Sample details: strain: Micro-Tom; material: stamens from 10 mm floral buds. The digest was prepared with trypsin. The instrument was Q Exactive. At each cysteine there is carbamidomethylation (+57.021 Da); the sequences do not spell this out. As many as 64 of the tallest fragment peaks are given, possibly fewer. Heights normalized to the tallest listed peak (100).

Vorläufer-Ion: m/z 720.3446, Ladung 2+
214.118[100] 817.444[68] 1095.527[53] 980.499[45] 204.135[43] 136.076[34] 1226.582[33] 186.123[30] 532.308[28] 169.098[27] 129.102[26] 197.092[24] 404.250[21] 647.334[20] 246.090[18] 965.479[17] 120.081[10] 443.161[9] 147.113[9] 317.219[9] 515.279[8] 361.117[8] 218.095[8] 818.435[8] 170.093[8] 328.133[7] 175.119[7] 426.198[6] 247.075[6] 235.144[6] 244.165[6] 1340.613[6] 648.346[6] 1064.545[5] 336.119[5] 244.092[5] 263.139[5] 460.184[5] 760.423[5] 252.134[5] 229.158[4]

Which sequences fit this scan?
1. VNMDYGLDQSIGK (prob. 0.99)

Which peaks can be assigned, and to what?
129.102: y1-H2O
136.076: imm. Y
147.113: y1
186.123: a2
197.092: b2-NH3
204.135: y2
214.118: b2
218.095: internal-NM-CO
244.092: internal-DQ
246.090: internal-NM
247.075: internal-MD
317.219: y3
328.133: b3-NH3
336.119: internal-DYG
361.117: internal-NMD
404.250: y4
443.161: b4-NH3
460.184: b4
515.279: y5-NH3
532.308: y5
647.334: y6
760.423: y7
817.444: y8
980.499: y9
1095.527: y10
1226.582: y11
1340.613: y12

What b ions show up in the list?
b2 and b4.

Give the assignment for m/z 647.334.
m/z 647.334 is identified as y6, representing the last 6 residues (DQSIGK), charge 1+.

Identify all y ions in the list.
y1, y2, y3, y4, y5, y6, y7, y8, y9, y10, y11 and y12.

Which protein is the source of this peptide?
fumarate hydratase (LOC101265278, A0A3Q7I742), residues 90 to 102.